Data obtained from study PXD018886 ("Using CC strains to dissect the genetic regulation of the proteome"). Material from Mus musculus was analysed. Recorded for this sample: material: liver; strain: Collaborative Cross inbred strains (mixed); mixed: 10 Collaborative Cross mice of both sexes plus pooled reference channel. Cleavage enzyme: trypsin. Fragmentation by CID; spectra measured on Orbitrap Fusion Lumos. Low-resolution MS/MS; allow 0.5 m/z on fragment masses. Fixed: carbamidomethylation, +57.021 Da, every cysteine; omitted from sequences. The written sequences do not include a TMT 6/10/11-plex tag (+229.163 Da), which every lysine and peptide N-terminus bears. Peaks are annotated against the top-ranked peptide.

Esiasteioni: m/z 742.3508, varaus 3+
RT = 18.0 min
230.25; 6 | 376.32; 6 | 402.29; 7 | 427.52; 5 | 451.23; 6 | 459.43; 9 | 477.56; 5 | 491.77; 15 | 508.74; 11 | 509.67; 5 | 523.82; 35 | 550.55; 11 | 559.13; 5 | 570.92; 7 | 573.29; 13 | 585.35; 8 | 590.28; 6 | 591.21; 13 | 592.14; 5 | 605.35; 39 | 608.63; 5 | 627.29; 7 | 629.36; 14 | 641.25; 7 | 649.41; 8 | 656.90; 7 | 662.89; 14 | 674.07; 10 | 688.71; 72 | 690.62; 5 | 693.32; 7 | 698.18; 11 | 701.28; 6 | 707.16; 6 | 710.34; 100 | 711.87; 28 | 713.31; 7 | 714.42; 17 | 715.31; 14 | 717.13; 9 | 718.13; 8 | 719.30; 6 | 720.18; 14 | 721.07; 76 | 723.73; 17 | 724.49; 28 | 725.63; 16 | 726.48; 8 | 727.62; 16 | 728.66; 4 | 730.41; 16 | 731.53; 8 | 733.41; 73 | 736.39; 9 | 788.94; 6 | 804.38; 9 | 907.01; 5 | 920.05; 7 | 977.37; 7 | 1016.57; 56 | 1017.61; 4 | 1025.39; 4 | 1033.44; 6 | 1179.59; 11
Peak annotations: 804.38 y7, 1016.57 y9 +PD, 508.74 y9++, 1179.59 y10 +Y, 590.28 y10++, 585.35 b3 +M[Oxidation]AH, 402.29 b5++ +AM[Oxidation], 459.43 b6++ +N, 523.82 b7++ +E, 605.35 b8++ +Y, 920.05 b14++, 736.39 prec-H2O+++, 1017.61 y9 iso1
Shortlist: {"M[Oxidation]AHAM[Oxidation]NEYPDSCAVLVR": "99%"}
Modifications: oxidation on M1 and oxidation on M5; Elemental formula: C90[13C]4H150N25[15N]O30S3; Mass error: +1.3 ppm; Explained intensity: 21%; Backbone bonds with an ion: 7 of 16; Species: Mus musculus; Observed mass: 2224.031 Da